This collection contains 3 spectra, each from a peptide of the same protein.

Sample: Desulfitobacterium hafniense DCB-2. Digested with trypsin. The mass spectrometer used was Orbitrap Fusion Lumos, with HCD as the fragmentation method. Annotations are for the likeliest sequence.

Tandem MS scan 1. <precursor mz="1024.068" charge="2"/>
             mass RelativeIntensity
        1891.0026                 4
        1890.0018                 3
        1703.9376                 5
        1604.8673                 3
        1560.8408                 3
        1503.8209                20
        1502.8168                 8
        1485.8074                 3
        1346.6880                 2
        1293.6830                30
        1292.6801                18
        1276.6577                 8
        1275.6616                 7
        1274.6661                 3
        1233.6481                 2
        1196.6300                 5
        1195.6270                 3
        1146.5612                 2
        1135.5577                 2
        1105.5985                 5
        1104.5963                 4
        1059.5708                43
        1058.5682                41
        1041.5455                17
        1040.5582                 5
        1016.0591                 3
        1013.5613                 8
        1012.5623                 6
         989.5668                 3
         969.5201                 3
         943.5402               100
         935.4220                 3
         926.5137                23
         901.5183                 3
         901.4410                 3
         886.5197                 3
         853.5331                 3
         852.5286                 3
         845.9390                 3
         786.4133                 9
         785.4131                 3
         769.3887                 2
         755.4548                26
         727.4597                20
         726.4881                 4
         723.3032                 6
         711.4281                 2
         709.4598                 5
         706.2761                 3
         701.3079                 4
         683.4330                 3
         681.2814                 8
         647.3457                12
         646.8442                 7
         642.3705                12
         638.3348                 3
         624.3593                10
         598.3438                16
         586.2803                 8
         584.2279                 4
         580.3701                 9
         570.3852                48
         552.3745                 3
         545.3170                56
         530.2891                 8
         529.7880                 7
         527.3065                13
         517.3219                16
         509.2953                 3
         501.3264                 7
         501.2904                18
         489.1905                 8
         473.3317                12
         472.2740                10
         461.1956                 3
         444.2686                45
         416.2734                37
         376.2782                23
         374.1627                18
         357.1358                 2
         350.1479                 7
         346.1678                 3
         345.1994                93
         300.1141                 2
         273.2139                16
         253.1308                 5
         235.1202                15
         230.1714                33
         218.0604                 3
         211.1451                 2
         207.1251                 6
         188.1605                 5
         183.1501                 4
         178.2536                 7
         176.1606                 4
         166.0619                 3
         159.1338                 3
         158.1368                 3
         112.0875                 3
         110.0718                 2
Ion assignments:
y1	376.2782
y2	473.3317
y3	570.3852
y4	726.4881
y5	886.5197
y6	943.5402
y7	1058.5682
y7++	529.7880
y8	1195.6270
y9	1292.6801
y9++	646.8442
y11	1502.8168
b1	345.1994
b2	444.2686
b3	545.3170
b4	642.3705
b5	755.4548
b7	989.5668
b8	1104.5963
y3-H2O	552.3745
y4-NH3	709.4598
y6-NH3	926.5137
y7-NH3	1041.5455
y9-NH3	1275.6616
y9-NH3++	638.3348
b3-H2O	527.3065
b4-H2O	624.3593
a2	416.2734
a3	517.3219
a5	727.4597
internal PI-CO	183.1501
internal PH-CO	207.1251
internal PI	211.1451
internal GC(cam)	218.0604
internal PH	235.1202
internal PHN(deam)	350.1479
internal GC(cam)R	374.1627
internal N(deam)GC(cam)R	489.1905
internal PHN(deam)GC(cam)R	723.3032
immonium H	110.0718
immonium R-NH3	112.0875
intact tag	230.1714
y7++ iso1	530.2891
y7 iso1	1059.5708
b8 iso1	1105.5985
y8 iso1	1196.6300
y9-NH3 iso1	1276.6577
Top hit: (tmt)-DVTPIPHN(deam)GC(cam)RPPK(tmt)
Probability correct: 99%
Close rivals: none

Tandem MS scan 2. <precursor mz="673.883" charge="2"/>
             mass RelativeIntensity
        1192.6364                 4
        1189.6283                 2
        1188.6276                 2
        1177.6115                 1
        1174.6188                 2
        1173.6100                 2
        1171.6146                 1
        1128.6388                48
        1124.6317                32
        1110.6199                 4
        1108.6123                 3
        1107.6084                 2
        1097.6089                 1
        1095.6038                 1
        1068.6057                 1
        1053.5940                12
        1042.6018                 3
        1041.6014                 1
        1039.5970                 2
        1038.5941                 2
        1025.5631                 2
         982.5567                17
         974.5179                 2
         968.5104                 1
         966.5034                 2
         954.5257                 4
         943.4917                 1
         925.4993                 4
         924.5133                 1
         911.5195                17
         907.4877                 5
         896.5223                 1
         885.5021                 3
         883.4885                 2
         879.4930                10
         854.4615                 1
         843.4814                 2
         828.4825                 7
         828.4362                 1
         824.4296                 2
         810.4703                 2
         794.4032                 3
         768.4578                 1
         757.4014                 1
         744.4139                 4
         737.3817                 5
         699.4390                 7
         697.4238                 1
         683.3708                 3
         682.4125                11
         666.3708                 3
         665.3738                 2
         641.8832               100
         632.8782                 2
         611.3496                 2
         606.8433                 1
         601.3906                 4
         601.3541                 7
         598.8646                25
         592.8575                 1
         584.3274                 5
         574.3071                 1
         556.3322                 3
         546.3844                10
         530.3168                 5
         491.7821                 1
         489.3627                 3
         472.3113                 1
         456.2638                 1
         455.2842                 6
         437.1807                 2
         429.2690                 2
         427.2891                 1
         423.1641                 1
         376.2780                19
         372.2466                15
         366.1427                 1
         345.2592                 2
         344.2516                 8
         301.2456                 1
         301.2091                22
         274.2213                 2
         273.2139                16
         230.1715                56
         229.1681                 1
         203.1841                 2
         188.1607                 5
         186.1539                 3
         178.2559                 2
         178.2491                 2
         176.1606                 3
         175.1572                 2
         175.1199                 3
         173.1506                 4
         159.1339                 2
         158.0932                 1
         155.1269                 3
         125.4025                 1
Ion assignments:
y1	376.2780
y2	489.3627
y3	546.3844
y4	699.4390
y5	828.4825
b1	301.2091
b2	372.2466
y4-NH3	682.4125
y5-H2O	810.4703
y6-CH4SO	911.5195
y7-CH4SO	982.5567
b3-CH4SO	455.2842
b4-CH4SO	584.3274
b5-CH4SO	737.3817
b6-CH4SO	794.4032
b7-CH4SO	907.4877
a1	273.2139
a2	344.2516
p-CH4SO++	641.8832
p-NH3++	665.3738
intact tag	230.1715
Top hit: (tmt)-AAM(ox)EH(ox)GLK(tmt)
Probability correct: 90%
Close rivals: none

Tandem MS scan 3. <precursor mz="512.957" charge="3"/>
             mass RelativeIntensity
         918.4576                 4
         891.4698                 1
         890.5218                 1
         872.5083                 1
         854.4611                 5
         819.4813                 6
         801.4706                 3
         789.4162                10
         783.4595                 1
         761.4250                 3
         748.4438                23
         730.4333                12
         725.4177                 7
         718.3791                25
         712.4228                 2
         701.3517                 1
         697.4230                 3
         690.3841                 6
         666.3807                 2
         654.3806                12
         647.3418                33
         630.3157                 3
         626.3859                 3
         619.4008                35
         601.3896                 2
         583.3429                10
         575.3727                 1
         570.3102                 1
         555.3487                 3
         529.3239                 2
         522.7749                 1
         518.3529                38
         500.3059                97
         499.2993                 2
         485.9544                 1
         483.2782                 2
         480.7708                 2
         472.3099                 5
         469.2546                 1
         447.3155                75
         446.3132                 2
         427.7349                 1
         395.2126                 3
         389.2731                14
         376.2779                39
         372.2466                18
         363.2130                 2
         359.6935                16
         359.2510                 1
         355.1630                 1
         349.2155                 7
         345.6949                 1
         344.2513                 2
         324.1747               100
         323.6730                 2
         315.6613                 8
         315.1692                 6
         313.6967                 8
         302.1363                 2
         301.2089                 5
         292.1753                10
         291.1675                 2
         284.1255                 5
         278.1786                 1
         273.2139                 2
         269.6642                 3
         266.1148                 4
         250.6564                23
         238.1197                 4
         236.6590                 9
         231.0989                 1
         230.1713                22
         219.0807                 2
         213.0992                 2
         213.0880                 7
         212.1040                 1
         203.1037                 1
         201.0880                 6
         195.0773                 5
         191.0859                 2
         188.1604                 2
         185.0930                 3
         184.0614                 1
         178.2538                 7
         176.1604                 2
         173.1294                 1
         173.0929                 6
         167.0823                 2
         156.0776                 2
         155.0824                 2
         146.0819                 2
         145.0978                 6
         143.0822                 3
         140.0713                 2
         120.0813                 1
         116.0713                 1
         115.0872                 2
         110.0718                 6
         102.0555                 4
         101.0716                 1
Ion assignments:
y1	376.2779
y2	447.3155
y3	518.3529
y4	619.4008
y5	748.4438
y6	819.4813
y7	890.5218
b1	301.2089
b2	372.2466
b3	500.3059
b4	647.3418
b5	718.3791
b6	789.4162
b7	918.4576
y1-NH3	359.2510
y4-H2O	601.3896
y5-H2O	730.4333
y6-H2O	801.4706
y7-H2O	872.5083
b3-NH3	483.2782
b4-CH4SO	583.3429
b4-NH3	630.3157
b5-CH4SO	654.3806
b5-NH3	701.3517
b6-CH4SO	725.4177
b7-CH4SO	854.4611
a1	273.2139
a2	344.2513
a3	472.3099
a5	690.3841
a6	761.4250
internal AA-CO	115.0872
internal AA	143.0822
internal TA-CO	145.0978
internal TA-H2O	155.0824
internal TA	173.0929
internal M(ox)A-CO	191.0859
internal AE	201.0880
internal ET-CO	203.1037
internal ET-H2O	213.0880
internal M(ox)A	219.0807
internal ET	231.0989
internal AET-H2O	284.1255
internal AET	302.1363
immonium Q	101.0716
immonium E	102.0555
intact tag	230.1713
Top hit: (tmt)-AAQM(ox)AAETAAK(tmt)
Probability correct: 99%
Close rivals: none

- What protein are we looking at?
  Small ribosomal subunit protein uS11 (rpsK, B8G1Z2).

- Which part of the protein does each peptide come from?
  AAQMAAETAAK (62-72), AAMEHGLK (73-80), DVTPIPHNGCRPPK (112-125).

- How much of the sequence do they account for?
  They account for 33 of the protein's 129 residues (26%).